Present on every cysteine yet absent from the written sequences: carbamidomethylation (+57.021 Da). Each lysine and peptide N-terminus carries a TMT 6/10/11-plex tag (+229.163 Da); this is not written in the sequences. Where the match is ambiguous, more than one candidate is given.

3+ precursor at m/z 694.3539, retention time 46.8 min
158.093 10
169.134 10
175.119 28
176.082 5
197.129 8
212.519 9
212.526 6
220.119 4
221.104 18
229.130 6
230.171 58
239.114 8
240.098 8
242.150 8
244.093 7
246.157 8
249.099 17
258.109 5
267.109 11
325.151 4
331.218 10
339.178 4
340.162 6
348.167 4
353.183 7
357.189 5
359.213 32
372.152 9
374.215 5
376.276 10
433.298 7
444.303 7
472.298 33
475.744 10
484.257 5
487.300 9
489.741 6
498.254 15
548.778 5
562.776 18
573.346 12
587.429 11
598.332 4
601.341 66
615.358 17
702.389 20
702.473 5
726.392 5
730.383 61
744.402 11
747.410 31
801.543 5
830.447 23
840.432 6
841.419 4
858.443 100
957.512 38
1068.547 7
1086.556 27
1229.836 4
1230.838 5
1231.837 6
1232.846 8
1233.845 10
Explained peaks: y1-NH3 158.093, y1 175.119, y2-NH3 229.130, cleaved tag 230.171, internal-HE-CO 239.114, internal-EQ-H2O 240.098, internal-QL 242.150, internal-NE 244.093, y2 246.157, internal-HE-H2O 249.099, internal-EQ 258.109, internal-HE 267.109, a1 331.218, y3-NH3 357.189, b1 359.213, internal-NEQ 372.152, y3 374.215, a2 444.303, b2 472.298, y4 487.300, b6-NH3^2 489.741, b6^2 498.254, b7^2 562.776, a3 573.346, y5-NH3 598.332, b3 601.341, y5 615.358, a4 702.389, y6-H2O 726.392, b4 730.383, y6 744.402, a5 830.447, b5-H2O 840.432, b5-NH3 841.419, b5 858.443, y8 957.512, y9-H2O 1068.547, y9 1086.556
Possible peptides:
#1 ELEEQHEVNEQLQAR | firm
Molecular formula: C84[13C]4H142N25[15N]O32 | Precursor mass error: +0.5 ppm | Share of listed intensity explained: 78% | Bonds covered: 13 of 14 | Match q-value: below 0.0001 | From protein: Cingulin (Cgn, P59242) | Organism: Mus musculus | Neutral mass: 2080.040 Da | Residues the ladder does not order: V8-N9

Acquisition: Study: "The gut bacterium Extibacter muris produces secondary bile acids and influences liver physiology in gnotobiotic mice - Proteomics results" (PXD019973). The sample comes from Mus musculus. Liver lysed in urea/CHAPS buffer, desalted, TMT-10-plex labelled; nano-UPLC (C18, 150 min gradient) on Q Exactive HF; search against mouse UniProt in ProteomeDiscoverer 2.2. Recorded for this sample: material: liver. The protease used was trypsin. Data acquired on Q Exactive HF.